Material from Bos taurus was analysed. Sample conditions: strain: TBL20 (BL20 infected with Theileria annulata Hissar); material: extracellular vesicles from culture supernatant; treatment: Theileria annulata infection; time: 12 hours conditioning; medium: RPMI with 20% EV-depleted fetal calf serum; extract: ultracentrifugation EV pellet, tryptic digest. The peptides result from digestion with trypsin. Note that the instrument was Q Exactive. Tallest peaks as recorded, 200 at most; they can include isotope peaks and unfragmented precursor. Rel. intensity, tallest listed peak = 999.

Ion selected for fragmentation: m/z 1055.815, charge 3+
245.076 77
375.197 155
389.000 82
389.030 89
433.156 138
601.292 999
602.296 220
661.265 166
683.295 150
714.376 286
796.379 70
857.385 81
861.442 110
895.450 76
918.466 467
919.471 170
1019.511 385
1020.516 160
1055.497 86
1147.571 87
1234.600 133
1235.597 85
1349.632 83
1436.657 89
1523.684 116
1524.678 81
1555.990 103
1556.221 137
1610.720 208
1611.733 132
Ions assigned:
  375.197 y3 +AER
  601.292 y5 +PE
  714.376 y6 +L
  861.442 y7 +F
  918.466 y8 +G
  1019.511 y9 +T
  1147.571 y10 +Q
  1234.600 y11 +S
  1349.632 y12 +D
  1436.657 y13 +S
  1523.684 y14 +S
  1610.720 y15 +S
  433.156 b4
  661.265 b6 +LD
  857.385 b8 +PV
  245.076 DE internal
  683.295 PVDQNE internal
  602.296 y5+i
  919.471 y8+i
  1020.516 y9+i
  1235.597 y11+i
  1524.678 y14+i
  1611.733 y15+i
Candidate: TSDELDPVDQNELVSSSDSQTGFLPEAER
Chance of being right: 99%
Chemical formula: C131H205N35O56 | Theoretical neutral mass: 3164.4269 Da | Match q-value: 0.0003 | Source protein: Solute carrier family 7 member 1 (SLC7A1, F1N5P6) | Protein positions: 446-474